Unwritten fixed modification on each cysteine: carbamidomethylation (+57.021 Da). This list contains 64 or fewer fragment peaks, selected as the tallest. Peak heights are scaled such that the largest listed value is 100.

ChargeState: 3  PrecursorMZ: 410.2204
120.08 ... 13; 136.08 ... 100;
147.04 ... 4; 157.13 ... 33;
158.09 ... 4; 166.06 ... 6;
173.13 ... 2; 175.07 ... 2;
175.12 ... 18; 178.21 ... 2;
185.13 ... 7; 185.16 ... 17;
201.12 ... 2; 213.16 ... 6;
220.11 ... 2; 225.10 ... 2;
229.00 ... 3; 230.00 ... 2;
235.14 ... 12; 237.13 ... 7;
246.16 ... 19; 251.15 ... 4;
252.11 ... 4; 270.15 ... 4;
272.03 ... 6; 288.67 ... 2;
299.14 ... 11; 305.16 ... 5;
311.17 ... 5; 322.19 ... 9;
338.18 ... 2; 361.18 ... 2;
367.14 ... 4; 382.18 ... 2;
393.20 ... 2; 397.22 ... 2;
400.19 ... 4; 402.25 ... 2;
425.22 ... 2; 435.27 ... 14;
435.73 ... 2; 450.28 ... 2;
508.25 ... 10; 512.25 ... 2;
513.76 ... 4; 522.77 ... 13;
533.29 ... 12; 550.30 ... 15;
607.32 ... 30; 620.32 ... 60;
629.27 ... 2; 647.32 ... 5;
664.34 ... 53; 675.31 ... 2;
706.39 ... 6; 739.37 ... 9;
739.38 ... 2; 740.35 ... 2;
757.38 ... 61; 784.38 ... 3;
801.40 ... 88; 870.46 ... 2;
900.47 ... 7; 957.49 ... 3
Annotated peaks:
y1 +R: 175.12
y4 +MLN: 533.29
y5 +S: 620.32
y6 +H: 757.38
y7 +L: 870.46
y7 2+: 435.73
y8 +S: 957.49
y9 2+ +S: 522.77
b2 +AL: 185.13
y1-NH3: 158.09
y6-H2O: 739.37
y6-NH3: 740.35
y9-H2O 2+: 513.76
a2: 157.13
int SLH: 338.18
int SSLH: 425.22
Match: ALSSLHSMLNR (confidence 99%)
Elemental formula: C51H89N17O16S
Calculated mass: 1227.6394 Da
Error: -0.0 ppm
Backbone bonds with an ion: 7 of 10
Observed mass: 1227.639 Da
Stretches of unproven order: A1-L2, M8-N10

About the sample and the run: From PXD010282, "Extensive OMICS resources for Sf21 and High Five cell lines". Species in the dataset: Spodoptera frugiperda and Trichoplusia ni. Recorded for this sample: strain: High Five; material: cells; extract: tryptic peptides, high pH reversed-phase prefractionated; method: MaxQuant Andromeda peak list, HCD FTMS. The enzyme used for digestion was trypsin. The peak lists were processed by MaxQuant, which moves fragments of known charge to their 1+ m/z.